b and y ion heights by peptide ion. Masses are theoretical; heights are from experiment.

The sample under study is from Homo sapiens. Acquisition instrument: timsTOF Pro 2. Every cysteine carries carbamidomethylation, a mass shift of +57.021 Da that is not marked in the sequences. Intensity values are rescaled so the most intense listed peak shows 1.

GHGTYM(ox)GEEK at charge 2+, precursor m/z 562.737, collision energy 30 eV
930.3873:1.00 = y8
276.1554:0.86 = y2
663.2556:0.62 = b6
720.2770:0.55 = b7
462.2195:0.48 = y4

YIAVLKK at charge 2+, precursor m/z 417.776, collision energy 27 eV
558.3973:1.00 = y5
275.2078:0.80 = y2
348.1918:0.59 = b3
671.4814:0.58 = y6
388.2918:0.51 = y3
487.3603:0.38 = y4
447.2602:0.31 = b4

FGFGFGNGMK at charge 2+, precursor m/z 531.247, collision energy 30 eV
857.3975:1.00 = y8
449.2177:0.99 = y4
506.2391:0.71 = y5
710.3290:0.45 = y7
914.4189:0.31 = y9

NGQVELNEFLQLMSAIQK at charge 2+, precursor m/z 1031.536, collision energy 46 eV
677.3651:1.00 = y6
546.3246:0.93 = y5
399.1987:0.88 = b4
884.4108:0.87 = b8
1031.4792:0.87 = b9
1663.8723:0.79 = y14
388.2554:0.72 = y3
1307.7028:0.67 = y11
1272.6219:0.67 = b11
918.5077:0.66 = y8
1534.8298:0.64 = y13
1178.6602:0.62 = y10
1421.7457:0.62 = y12
790.4492:0.39 = y7
1144.5634:0.30 = b10
1516.7465:0.25 = b13